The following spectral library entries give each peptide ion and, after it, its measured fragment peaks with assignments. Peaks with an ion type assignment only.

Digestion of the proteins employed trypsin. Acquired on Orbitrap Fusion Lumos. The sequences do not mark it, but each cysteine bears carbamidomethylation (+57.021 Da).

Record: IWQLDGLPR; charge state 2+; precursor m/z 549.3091
(798.4448,100) y(7),
(670.3865,65) y(6),
(442.2764,50) y(4),
(272.1739,41) y(2),
(175.1186,32) y(1),
(781.4169,25) y(7)-NH3,
(557.3050,23) y(5),
(780.4314,23) y(7)-H2O,
(984.5210,21) y(8),
(159.0915,21) immonium W,
(300.1701,17) b(2),
(255.1450,11) y(2)-NH3,
(286.1400,9) int(LDG)
Estimated confidence: 99%

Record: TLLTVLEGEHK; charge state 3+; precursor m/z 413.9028
(187.1440,100) a(2),
(712.3612,54) y(6),
(215.1391,31) b(2),
(811.4258,30) y(7),
(599.2784,28) y(5),
(284.1712,26) y(2),
(912.4775,22) y(8),
(470.2358,22) y(4),
(173.1284,19) int(TV-CO),
(581.2676,19) y(5)-H2O,
(266.1609,14) y(2)-H2O,
(197.1284,12) b(2)-H2O,
(296.1972,10) int(LTV-H2O),
(411.2601,9) b(4)-H2O,
(453.1745,7) int(EGEH),
(201.1233,7) int(TV),
(694.3506,7) y(6)-H2O,
(324.1301,6) int(GEH),
(199.1802,6) int(LL-CO),
(793.4169,5) y(7)-H2O,
(328.2232,5) b(3),
(185.1649,4) int(VL-CO),
(147.1129,4) y(1),
(310.2120,4) b(3)-H2O,
(429.2704,4) b(4),
(267.1086,3) int(EH),
(894.4635,3) y(8)-H2O,
(306.1202,3) int(GEH-H2O),
(227.1754,3) int(LL),
(452.2253,3) y(4)-H2O,
(395.2055,3) y(3)-H2O,
(314.2075,3) int(LTV),
(243.1339,2) int(LE),
(510.3295,2) b(5)-H2O,
(183.1126,2) int(TV-H2O),
(213.1595,2) int(VL),
(130.0862,2) y(1)-NH3,
(356.6853,2) y(6)^2+
Estimated confidence: 99%

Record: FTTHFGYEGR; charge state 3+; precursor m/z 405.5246
(728.3367,100) y(6),
(120.0808,84) immonium F,
(581.2689,62) y(5),
(865.3956,42) y(7),
(232.1410,16) y(2),
(239.1141,12) int(TH),
(285.1354,9) int(HF),
(257.1402,8) int(HF-CO),
(340.1629,7) int(TTH),
(524.2485,7) y(4),
(361.1839,6) y(3),
(322.1519,6) int(TTH-H2O),
(136.0758,6) immonium Y,
(221.1288,5) a(2),
(711.3171,5) y(6)-NH3,
(966.4397,4) y(8),
(175.1192,4) y(1),
(847.3857,4) y(7)-H2O,
(564.2437,3) y(5)-NH3,
(368.1631,3) int(FGY),
(215.1143,3) y(2)-NH3,
(386.1832,3) int(THF),
(1067.4902,2) y(9),
(459.2359,2) a(4),
(344.1585,2) y(3)-NH3,
(710.3258,2) y(6)-H2O,
(497.2060,2) int(FGYE),
(487.2305,2) b(4),
(343.1723,2) y(3)-H2O,
(293.1141,1) int(YE),
(507.2211,1) y(4)-NH3,
(848.3707,1) y(7)-NH3,
(112.0870,1) immonium R-NH3
Estimated confidence: 99%

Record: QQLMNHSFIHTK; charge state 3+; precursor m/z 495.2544
(732.4052,100) y(6),
(597.2844,90) b(5)-H2O,
(869.4580,78) y(7),
(965.4970,74) y(8)-H2O,
(983.5096,70) y(8),
(248.1607,66) y(2),
(240.0981,63) b(2)-NH3,
(239.1141,60) b(2)-H2O,
(129.1022,56) y(1)-H2O,
(1114.5520,52) y(9),
(851.4475,51) y(7)-H2O,
(1081.5226,48) b(9)-H2O,
(645.3728,45) y(5),
(714.3986,45) y(6)-H2O,
(385.2203,44) y(3),
(147.1124,44) y(1),
(1227.6255,42) y(10),
(367.2094,39) y(3)-H2O,
(821.3692,38) b(7)-H2O,
(1096.5229,34) y(9)-H2O,
(1338.6665,26) y(11)-NH3,
(1209.6073,26) y(10)-H2O,
(130.0862,23) y(1)-NH3,
(352.1986,22) b(3)-H2O,
(252.1093,20) int(NH),
(968.4448,18) b(8)-H2O,
(230.1503,16) y(2)-H2O,
(498.3039,15) y(4),
(257.1241,14) b(2),
(627.3638,13) y(5)-H2O
Estimated confidence: 99%